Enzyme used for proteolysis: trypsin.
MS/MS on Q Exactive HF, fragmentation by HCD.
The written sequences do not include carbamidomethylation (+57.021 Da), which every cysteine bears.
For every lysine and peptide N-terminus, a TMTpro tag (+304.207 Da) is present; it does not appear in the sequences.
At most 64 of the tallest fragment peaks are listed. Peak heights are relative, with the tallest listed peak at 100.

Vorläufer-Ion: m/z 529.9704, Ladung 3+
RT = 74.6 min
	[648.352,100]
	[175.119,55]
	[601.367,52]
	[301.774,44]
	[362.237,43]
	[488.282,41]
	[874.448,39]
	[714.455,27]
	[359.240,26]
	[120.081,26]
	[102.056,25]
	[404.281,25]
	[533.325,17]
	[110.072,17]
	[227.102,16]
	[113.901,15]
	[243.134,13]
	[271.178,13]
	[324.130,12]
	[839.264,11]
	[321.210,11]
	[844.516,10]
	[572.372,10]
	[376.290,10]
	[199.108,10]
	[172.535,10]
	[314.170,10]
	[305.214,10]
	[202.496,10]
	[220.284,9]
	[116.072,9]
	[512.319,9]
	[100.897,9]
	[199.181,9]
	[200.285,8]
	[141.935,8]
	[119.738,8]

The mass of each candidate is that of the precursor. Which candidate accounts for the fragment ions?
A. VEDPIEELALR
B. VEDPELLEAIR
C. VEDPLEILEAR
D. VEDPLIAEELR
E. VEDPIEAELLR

B, namely VEDPELLEAIR. Totals of matched b and y ions: 6 for A, 9 for B, 6 for C, 4 for D and 5 for E.

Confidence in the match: 0.99
Fragment annotation: 175.119 y1, 359.240 y3, 488.282 y4, 601.367 y5, 714.455 y6, 404.281 b1, 533.325 b2, 648.352 b3, 874.448 b5, 271.178 y2-NH3, 376.290 a1, 199.108 int PE-CO, 227.102 int PE, 243.134 int EL, 314.170 int LEA, 102.056 imm(E), 305.214 cleaved tag